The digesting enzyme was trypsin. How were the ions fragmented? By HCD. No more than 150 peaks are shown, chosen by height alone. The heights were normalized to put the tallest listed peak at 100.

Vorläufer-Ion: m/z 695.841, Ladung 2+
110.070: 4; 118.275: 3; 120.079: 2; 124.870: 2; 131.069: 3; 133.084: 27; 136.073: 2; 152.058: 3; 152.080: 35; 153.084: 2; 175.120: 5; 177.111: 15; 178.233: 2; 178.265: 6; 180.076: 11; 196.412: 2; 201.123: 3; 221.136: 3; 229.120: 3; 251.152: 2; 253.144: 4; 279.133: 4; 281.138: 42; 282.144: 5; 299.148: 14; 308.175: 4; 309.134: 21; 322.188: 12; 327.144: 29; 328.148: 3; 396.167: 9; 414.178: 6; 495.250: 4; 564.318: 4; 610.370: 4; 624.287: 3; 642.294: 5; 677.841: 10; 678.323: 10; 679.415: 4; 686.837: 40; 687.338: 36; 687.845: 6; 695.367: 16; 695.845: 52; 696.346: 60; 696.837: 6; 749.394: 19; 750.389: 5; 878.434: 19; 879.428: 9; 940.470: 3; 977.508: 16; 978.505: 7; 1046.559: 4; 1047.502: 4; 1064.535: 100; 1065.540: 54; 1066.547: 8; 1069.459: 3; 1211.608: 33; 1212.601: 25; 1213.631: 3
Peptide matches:
#1 [Acetyl]-HFSVEGQLEFR: fairly high
Mods: acetylation on the N-terminus; Chemical formula: C63H91N17O19; Observed mass: 1389.667 Da; Residues the ladder does not order: G6-Q7
Fragment ions: 110.07: immonium H, 120.08: immonium F, 152.08: a1, 153.08: a1 13C, 175.12: y1, 180.08: b1, 201.12: int VE-CO, 229.12: int VE, 299.15: a2, 309.13: b2-H2O, 322.19: y2, 327.14: b2, 328.15: b2 13C, 396.17: b3-H2O, 414.18: b3, 564.32: y4, 624.29: b5-H2O, 642.29: b5, 686.84: p-H2O 2+, 687.34: p-H2O 2+ 13C, 687.85: p-H2O 2+ 13C2, 695.85: p 2+, 696.35: p 2+ 13C, 749.39: y6, 878.43: y7, 940.47: b8, 977.51: y8, 978.51: y8 13C, 1047.50: y9-NH3, 1064.54: y9, 1065.54: y9 13C, 1066.55: y9 13C2, 1211.61: y10, 1212.60: y10 13C